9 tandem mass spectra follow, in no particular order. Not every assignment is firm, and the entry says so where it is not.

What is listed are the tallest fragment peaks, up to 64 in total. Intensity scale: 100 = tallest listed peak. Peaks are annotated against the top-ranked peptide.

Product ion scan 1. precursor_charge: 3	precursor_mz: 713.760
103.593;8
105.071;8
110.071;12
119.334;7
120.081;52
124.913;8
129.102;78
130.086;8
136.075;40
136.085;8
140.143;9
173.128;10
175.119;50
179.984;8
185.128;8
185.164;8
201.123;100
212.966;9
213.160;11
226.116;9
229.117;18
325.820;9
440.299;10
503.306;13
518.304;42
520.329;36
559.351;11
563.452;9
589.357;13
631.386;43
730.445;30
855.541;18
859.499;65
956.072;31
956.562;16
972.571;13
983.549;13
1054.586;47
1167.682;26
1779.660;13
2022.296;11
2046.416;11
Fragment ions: 175.12 -> y(1) | 185.13 -> int IA | 185.16 -> int VL-CO | 201.12 -> a(2) | 213.16 -> int VL | 229.12 -> b(2) | 440.30 -> int GLRL | 518.30 -> y(4) | 631.39 -> y(5) | 730.45 -> y(6) | 859.50 -> y(7) | 956.07 -> y(17)++ | 972.57 -> y(8) | 983.55 -> b(9) | 1054.59 -> b(10) | 1167.68 -> b(11)
Peptide: DLSDGLRLIALLEVLSQKR (confidence 90%)
Modified residues: none; Theoretical neutral mass: 2138.2423 Da; Share of listed intensity explained: 54%

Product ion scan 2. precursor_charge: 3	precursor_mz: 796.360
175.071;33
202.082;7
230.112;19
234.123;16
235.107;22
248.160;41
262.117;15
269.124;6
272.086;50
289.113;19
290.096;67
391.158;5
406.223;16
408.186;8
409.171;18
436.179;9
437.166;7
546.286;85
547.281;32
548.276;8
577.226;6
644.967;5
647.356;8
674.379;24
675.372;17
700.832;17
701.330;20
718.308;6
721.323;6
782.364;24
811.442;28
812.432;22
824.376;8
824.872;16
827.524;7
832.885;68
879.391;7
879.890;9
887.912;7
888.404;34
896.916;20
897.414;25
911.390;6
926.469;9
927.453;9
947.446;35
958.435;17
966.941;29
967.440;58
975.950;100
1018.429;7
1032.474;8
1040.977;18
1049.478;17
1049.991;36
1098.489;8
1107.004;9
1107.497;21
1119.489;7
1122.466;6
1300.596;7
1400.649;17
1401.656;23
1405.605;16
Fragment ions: 175.07 -> b(2) | 202.08 -> int SN | 230.11 -> int TQ | 248.16 -> y(2) | 272.09 -> b(3)-H2O | 290.10 -> b(3) | 406.22 -> y(7)++ | 409.17 -> a(4) | 437.17 -> b(4) | 546.29 -> y(5) | 577.23 -> b(6)-H2O | 674.38 -> y(6) | 700.83 -> y(12)++ | 701.33 -> y(12)++ iso1 | 782.36 -> y(13)++ | 811.44 -> y(7) | 824.38 -> y(14)-NH3++ | 832.89 -> y(14)++ | 887.91 -> y(15)-H2O++ | 888.40 -> y(15)-NH3++ | 896.92 -> y(15)++ | 897.41 -> y(15)++ iso1 | 926.47 -> y(8) | 947.45 -> y(16)++ | 966.94 -> y(17)-H2O++ | 967.44 -> y(17)-NH3++ | 975.95 -> y(17)++ | 1040.98 -> y(18)-NH3++ | 1049.48 -> y(18)++ | 1098.49 -> y(19)-NH3++ | 1107.00 -> y(19)++ | 1107.50 -> y(19)++ iso1 | 1400.65 -> y(12) | 1401.66 -> y(12) iso1
Peptide: SSN(deam)FGTQTYTC(cam)NVDHKPSNTK (confidence 99%)
Modified residues: deamidation on N3 and carbamidomethylation on C11; Theoretical neutral mass: 2386.0496 Da; Share of listed intensity explained: 73%

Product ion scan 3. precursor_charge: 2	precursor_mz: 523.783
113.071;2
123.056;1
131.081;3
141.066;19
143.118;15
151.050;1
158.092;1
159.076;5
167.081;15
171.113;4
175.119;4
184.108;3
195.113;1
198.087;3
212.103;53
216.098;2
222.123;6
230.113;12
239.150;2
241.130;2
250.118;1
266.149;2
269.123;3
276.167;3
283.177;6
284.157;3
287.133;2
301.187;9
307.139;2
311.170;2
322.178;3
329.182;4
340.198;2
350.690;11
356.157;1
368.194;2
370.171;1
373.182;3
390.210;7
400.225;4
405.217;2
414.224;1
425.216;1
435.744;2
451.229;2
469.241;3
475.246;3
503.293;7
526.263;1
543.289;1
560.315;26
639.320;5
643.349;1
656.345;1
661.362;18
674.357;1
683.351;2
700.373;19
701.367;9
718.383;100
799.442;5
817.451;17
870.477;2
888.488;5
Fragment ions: 131.08 -> a(2) | 141.07 -> b(2)-H2O | 143.12 -> int AV-CO | 158.09 -> y(1)-NH3 | 159.08 -> b(2) | 171.11 -> int AV | 175.12 -> y(1) | 198.09 -> int NT-H2O | 212.10 -> b(3)-H2O | 216.10 -> int NT | 230.11 -> b(3) | 276.17 -> y(2) | 301.19 -> a(4) | 311.17 -> b(4)-H2O | 322.18 -> y(6)-H2O++ | 329.18 -> b(4) | 350.69 -> y(7)-H2O++ | 368.19 -> b(5)-H2O | 373.18 -> y(3)-NH3 | 390.21 -> y(3) | 400.23 -> y(8)-H2O++ | 435.74 -> y(9)-H2O++ | 469.24 -> b(6)-H2O | 503.29 -> y(4) | 526.26 -> b(7)-H2O | 543.29 -> y(5)-NH3 | 560.32 -> y(5) | 643.35 -> y(6)-H2O | 661.36 -> y(6) | 700.37 -> y(7)-H2O | 718.38 -> y(7) | 799.44 -> y(8)-H2O | 817.45 -> y(8) | 870.48 -> y(9)-H2O | 888.49 -> y(9)
Peptide: GTAVGTGLNTR (confidence 99%)
Modified residues: none; Theoretical neutral mass: 1045.5516 Da; Share of listed intensity explained: 82%

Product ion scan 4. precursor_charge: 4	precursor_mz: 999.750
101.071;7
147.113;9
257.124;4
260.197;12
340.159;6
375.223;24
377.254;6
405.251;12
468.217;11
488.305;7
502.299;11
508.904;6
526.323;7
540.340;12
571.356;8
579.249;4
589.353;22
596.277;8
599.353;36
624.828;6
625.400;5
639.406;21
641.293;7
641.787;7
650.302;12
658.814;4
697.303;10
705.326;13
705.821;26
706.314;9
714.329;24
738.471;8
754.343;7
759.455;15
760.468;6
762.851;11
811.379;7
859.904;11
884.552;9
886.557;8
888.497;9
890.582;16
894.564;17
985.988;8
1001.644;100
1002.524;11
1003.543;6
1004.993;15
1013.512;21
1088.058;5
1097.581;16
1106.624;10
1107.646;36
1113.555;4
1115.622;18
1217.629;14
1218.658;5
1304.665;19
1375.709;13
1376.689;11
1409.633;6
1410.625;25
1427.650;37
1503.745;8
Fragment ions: 101.07 -> a(1) | 147.11 -> y(1) | 257.12 -> b(2) | 260.20 -> y(2) | 340.16 -> int PANG | 375.22 -> y(3) | 405.25 -> int PPPI | 468.22 -> int PANGQ | 488.31 -> y(4) | 502.30 -> int PPPPI | 508.90 -> b(12)+++ | 589.35 -> y(5) | 596.28 -> int PANGQQ | 599.35 -> int PPPPPI | 641.29 -> b(5)-H2O | 641.79 -> b(10)-NH3++ | 650.30 -> b(10)++ | 705.33 -> b(11)-H2O++ | 705.82 -> b(11)-NH3++ | 714.33 -> b(11)++ | 754.34 -> b(12)-NH3++ | 759.46 -> y(7) | 762.85 -> b(12)++ | 811.38 -> b(13)++ | 859.90 -> b(14)++ | 888.50 -> y(8) | 985.99 -> y(19)++ | 1004.99 -> b(17)-NH3++ | 1013.51 -> b(17)++ | 1217.63 -> y(11) | 1304.67 -> y(12) | 1375.71 -> y(13) | 1409.63 -> b(11)-H2O | 1410.63 -> b(11)-NH3 | 1427.65 -> b(11) | 1503.75 -> y(14)
Peptide: QQQHHQQQQQQPPPPPIPANGQQASSQNEGLTIDLK (confidence 99%)
Modified residues: none; Theoretical neutral mass: 3994.9634 Da; Share of listed intensity explained: 57%

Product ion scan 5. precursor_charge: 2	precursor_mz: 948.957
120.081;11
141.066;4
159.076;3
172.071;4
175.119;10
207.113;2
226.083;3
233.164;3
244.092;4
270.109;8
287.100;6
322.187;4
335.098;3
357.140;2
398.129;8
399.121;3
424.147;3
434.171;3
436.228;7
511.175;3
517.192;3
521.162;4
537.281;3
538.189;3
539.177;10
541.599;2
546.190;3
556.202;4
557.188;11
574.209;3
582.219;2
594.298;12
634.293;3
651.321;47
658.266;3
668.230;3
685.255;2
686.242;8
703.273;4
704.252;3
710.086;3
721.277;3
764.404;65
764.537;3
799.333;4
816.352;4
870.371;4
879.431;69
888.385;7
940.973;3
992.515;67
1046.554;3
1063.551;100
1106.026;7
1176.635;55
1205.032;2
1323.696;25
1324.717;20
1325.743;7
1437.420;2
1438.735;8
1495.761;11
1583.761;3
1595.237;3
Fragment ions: 120.08 -> imm(F) | 141.07 -> b(2)-H2O | 159.08 -> b(2) | 172.07 -> int NG | 175.12 -> y(1) | 226.08 -> int EN-H2O | 244.09 -> int EN | 270.11 -> b(3)-H2O | 287.10 -> int NGD | 322.19 -> y(2) | 436.23 -> y(3) | 537.28 -> y(4) | 556.20 -> b(6)-H2O | 557.19 -> b(6)-NH3 | 574.21 -> b(6) | 594.30 -> y(5) | 634.29 -> y(6)-NH3 | 651.32 -> y(6) | 703.27 -> b(7)-H2O | 704.25 -> b(7)-NH3 | 721.28 -> b(7) | 764.40 -> y(7) | 816.35 -> b(8)-H2O | 879.43 -> y(8) | 992.52 -> y(9) | 1063.55 -> y(10) | 1176.64 -> y(11) | 1323.70 -> y(12) | 1438.74 -> y(13) | 1495.76 -> y(14)
Peptide: GTENGDFLALDLGGTNFR (confidence 99%)
Modified residues: none; Theoretical neutral mass: 1895.9014 Da; Share of listed intensity explained: 80%

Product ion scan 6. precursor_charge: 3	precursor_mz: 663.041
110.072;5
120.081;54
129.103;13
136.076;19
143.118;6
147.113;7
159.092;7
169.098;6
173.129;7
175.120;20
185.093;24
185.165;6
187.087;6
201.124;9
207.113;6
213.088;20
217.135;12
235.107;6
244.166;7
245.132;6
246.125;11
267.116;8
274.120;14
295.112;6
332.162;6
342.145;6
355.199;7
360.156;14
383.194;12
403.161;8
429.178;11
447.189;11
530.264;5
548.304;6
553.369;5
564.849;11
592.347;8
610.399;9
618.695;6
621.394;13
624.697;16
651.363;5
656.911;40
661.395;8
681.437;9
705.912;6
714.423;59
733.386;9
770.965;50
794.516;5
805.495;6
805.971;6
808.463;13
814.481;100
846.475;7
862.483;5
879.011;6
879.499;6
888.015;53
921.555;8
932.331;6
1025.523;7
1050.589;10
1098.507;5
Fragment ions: 120.08 -> imm(F) | 173.13 -> int SL-CO | 175.12 -> y(1) | 185.09 -> a(2) | 201.12 -> int SL | 207.11 -> int FS-CO | 213.09 -> b(2) | 217.14 -> int PF-CO | 235.11 -> int FS | 245.13 -> int PF | 332.16 -> a(3) | 342.15 -> b(3)-H2O | 360.16 -> b(3) | 429.18 -> b(4)-H2O | 447.19 -> b(4) | 564.85 -> y(10)++ | 592.35 -> y(16)+++ | 621.39 -> y(11)++ | 624.70 -> y(17)+++ | 656.91 -> y(12)++ | 705.91 -> y(13)-NH3++ | 714.42 -> y(13)++ | 770.97 -> y(14)++ | 805.97 -> y(15)-NH3++ | 814.48 -> y(15)++ | 879.01 -> y(16)-H2O++ | 879.50 -> y(16)-NH3++ | 888.02 -> y(16)++
Peptide: DPFSLDALSKEGIVALRR (confidence 90%)
Modified residues: none; Theoretical neutral mass: 1986.0898 Da; Share of listed intensity explained: 67%

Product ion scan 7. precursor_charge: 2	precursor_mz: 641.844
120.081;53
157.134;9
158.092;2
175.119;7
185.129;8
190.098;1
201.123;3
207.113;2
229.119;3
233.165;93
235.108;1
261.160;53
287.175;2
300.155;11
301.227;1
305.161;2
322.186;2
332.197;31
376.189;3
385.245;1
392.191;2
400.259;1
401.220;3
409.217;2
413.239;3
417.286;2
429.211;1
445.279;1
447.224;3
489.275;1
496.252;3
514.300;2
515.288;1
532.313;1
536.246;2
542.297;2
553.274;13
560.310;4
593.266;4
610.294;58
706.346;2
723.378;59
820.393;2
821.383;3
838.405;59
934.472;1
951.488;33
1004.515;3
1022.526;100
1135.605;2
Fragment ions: 120.08 -> imm(F) | 157.13 -> int IA-CO | 158.09 -> y(1)-NH3 | 175.12 -> y(1) | 185.13 -> int IA | 201.12 -> int LD-CO | 207.11 -> int SF-CO | 229.12 -> int LD | 233.17 -> a(2) | 235.11 -> int SF | 261.16 -> b(2) | 300.16 -> int ALD | 305.16 -> y(2)-NH3 | 322.19 -> y(2) | 332.20 -> b(3) | 392.19 -> y(3)-NH3 | 409.22 -> y(3) | 413.24 -> int IALD | 417.29 -> a(4) | 445.28 -> b(4) | 496.25 -> y(4) | 532.31 -> a(5) | 536.25 -> y(5)-NH3 | 542.30 -> b(5)-H2O | 553.27 -> y(5) | 560.31 -> b(5) | 593.27 -> y(6)-NH3 | 610.29 -> y(6) | 706.35 -> y(7)-NH3 | 723.38 -> y(7) | 820.39 -> y(8)-H2O | 821.38 -> y(8)-NH3 | 838.41 -> y(8) | 951.49 -> y(9) | 1004.52 -> y(10)-H2O | 1022.53 -> y(10) | 1135.61 -> y(11)
Peptide: FIALDLGGSSFR (confidence 99%)
Modified residues: none; Theoretical neutral mass: 1281.6717 Da; Share of listed intensity explained: 97%

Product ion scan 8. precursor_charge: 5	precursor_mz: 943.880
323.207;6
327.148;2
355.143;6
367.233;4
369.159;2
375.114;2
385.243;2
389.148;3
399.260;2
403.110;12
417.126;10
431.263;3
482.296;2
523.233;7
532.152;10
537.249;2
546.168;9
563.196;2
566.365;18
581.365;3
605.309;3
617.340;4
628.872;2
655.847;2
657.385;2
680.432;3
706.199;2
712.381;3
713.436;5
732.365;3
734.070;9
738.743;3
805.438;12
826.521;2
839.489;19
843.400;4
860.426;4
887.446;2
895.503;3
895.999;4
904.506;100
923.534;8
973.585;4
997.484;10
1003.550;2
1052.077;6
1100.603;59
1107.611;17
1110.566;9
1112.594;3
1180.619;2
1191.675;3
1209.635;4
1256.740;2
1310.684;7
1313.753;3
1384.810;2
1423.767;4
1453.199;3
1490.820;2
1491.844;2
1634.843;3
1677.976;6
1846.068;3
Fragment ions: 385.24 -> int VVSV | 399.26 -> int VSVL | 431.26 -> y(4) | 617.34 -> y(5) | 655.85 -> y(11)++ | 712.38 -> y(12)++ | 732.37 -> y(6) | 805.44 -> y(14)++ | 843.40 -> y(7)-NH3 | 860.43 -> y(7) | 895.50 -> y(16)-H2O++ | 896.00 -> y(16)-NH3++ | 904.51 -> y(16)++ | 997.48 -> y(8) | 1110.57 -> y(9) | 1209.64 -> y(10) | 1310.68 -> y(11) | 1423.77 -> y(12)
Peptide: (carb)-YVDGVEVHNAKTKPREEQYNSTYRVVSVLTVLHQDWLNGK (confidence 90%)
Modified residues: carbamylation on the N-terminus; Theoretical neutral mass: 4714.3892 Da; Share of listed intensity explained: 39%

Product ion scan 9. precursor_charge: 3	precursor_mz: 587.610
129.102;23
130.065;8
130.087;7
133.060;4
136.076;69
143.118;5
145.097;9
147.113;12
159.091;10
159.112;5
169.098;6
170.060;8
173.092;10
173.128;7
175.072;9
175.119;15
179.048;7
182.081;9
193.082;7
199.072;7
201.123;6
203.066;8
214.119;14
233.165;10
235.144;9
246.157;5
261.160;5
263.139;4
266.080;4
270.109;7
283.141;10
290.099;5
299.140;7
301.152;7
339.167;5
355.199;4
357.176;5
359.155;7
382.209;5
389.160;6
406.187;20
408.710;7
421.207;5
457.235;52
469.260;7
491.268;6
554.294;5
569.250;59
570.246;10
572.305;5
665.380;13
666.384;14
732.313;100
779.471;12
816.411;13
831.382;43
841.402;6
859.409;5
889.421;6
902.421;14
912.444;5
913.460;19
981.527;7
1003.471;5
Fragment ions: 136.08 -> imm(Y) | 145.10 -> int TA-CO | 173.09 -> int TA | 173.13 -> int SL-CO | 175.12 -> y(1) | 201.12 -> int SL | 235.14 -> int VY-CO | 246.16 -> y(2) | 263.14 -> int VY | 389.16 -> y(3)-NH3 | 406.19 -> y(3) | 569.25 -> y(4) | 732.31 -> y(5) | 831.38 -> y(6) | 902.42 -> y(7) | 1003.47 -> y(8)
Peptide: (carb)-NSLRAGDTAVYYC(cam)AR via the M+1 peak (confidence 80%); (carb)-N(deam)SLRAGDTAVYYC(cam)AR (confidence 5%)
Either deamidation, or the instrument picked a heavier isotope.

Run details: This sample is of Homo sapiens origin. Fragmentation was carried out by HCD.